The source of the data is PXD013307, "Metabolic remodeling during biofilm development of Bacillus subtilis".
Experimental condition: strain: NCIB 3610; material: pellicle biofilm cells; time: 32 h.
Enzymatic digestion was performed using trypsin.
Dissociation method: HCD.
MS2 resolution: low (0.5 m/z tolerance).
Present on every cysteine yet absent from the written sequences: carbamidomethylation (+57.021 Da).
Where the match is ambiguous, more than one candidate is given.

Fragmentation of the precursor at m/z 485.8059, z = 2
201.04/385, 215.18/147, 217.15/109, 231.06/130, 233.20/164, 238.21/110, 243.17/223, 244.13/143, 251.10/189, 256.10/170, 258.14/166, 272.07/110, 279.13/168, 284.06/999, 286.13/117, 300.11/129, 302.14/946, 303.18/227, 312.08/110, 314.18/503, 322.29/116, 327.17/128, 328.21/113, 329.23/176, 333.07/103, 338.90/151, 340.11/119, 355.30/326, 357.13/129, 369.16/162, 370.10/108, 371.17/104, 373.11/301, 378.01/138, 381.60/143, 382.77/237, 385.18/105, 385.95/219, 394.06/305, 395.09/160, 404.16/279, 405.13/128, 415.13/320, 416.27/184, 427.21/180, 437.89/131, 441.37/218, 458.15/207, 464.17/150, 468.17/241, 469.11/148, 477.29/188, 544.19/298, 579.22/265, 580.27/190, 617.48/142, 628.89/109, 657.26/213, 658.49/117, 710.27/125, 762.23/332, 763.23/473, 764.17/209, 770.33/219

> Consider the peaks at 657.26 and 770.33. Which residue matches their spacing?
The spacing comes out at 113.07. That corresponds to leucine or isoleucine (L/I), residue mass 113.08.

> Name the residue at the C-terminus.
That is arginine (R).

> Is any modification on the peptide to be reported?
The answer is no.

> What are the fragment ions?
544.19 → y4
657.26 → y5 +I
770.33 → y6 +L
201.04 → b2 +AE
314.18 → b3 +L
427.21 → b4 +I
286.13 → a3 or y2-NH3

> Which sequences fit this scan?
AELIQLKR (95%)

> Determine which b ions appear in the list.
b2, b3 and b4.

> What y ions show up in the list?
y4, y5 and y6.